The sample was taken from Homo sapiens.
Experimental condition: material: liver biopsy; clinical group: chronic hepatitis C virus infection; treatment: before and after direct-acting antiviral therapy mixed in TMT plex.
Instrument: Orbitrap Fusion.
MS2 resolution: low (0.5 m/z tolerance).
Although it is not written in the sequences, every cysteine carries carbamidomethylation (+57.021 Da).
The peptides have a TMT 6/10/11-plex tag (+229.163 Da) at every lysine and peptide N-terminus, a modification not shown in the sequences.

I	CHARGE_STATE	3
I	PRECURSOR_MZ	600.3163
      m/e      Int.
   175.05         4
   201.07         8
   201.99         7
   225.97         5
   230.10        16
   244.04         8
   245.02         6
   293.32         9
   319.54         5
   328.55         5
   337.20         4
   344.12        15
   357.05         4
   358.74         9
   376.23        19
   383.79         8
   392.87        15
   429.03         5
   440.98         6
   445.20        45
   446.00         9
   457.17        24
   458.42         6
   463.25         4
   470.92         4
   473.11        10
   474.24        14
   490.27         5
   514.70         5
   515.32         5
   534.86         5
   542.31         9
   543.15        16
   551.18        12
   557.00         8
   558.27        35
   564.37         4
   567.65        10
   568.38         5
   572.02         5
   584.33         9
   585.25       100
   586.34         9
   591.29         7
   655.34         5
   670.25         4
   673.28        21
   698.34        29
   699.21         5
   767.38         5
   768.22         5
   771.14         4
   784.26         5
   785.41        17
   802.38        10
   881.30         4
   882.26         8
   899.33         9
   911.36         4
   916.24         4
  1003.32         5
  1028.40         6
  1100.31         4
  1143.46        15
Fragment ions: y1 +K (376.23), y2 +S[+79.9663] (543.15), y4 +IE (785.41), b1 +N (344.12), b4 +AAV (585.25), b4^2 (293.32), b7 +SNL (899.33), y2-H3PO4 (445.20), y4-H2O (767.38), y5-H3PO4 (802.38), y7-H3PO4^2 (515.32), parent-H3PO4^3 (567.65), b4 isotope (586.34)
Putative IDs:
1) NAAVSNLDIES[+79.9663]K - 0.95
PTMs: phosphorylation on S11 | Chemical formula: C68[13C]8H130N17[15N]2O28P | Calculated monoisotopic mass: 1797.9279 Da | Measured neutral mass: 1797.927 Da